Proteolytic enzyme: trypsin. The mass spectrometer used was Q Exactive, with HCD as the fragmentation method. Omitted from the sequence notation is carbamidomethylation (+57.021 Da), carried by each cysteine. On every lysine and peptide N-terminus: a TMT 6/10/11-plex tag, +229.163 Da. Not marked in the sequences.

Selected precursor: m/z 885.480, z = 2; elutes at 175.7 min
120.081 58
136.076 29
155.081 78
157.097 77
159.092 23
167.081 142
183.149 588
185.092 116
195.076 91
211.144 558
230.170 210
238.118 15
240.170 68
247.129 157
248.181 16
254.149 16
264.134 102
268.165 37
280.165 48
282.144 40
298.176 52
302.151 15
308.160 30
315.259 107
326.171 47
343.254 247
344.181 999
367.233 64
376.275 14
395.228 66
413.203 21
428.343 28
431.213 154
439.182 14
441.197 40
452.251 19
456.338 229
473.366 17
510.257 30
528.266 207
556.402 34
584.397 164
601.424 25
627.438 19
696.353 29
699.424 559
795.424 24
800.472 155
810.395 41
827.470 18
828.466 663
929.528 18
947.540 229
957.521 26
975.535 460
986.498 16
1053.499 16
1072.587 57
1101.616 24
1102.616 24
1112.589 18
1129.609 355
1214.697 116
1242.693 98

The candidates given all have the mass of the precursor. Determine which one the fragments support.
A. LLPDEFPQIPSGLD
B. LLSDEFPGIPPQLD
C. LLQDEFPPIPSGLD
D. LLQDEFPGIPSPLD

LLQDEFPGIPSPLD, choice D. Matches among the b and y ions: 3 for A, 3 for B, 9 for C and 14 for D.

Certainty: high, 99%
Peak identities:
mz,ion
120.081,Imm-F
155.081,int PG
157.097,int PS-CO
167.081,int PS-H2O
183.149,int IP-CO
185.092,int PS
211.144,int IP
230.170,whole tag
247.129,y2
264.134,int PSP-H2O
268.165,int PGI
280.165,int IPS-H2O
282.144,int PSP
298.176,int IPS
302.151,int FPG
315.259,a1
326.171,y3-H2O
343.254,b1
344.181,y3
395.228,int IPSP
413.203,y4-H2O
428.343,a2
431.213,y4
452.251,int PGIPS
456.338,b2
510.257,y5-H2O
528.266,y5
556.402,a3
584.397,b3
699.424,b4
795.424,y8
800.472,a5
828.466,b5
947.540,a6
957.521,b6-H2O
975.535,b6
1072.587,b7
1101.616,a8
1102.616,a8 isotope
1112.589,b8-NH3
1129.609,b8
1214.697,a9
1242.693,b9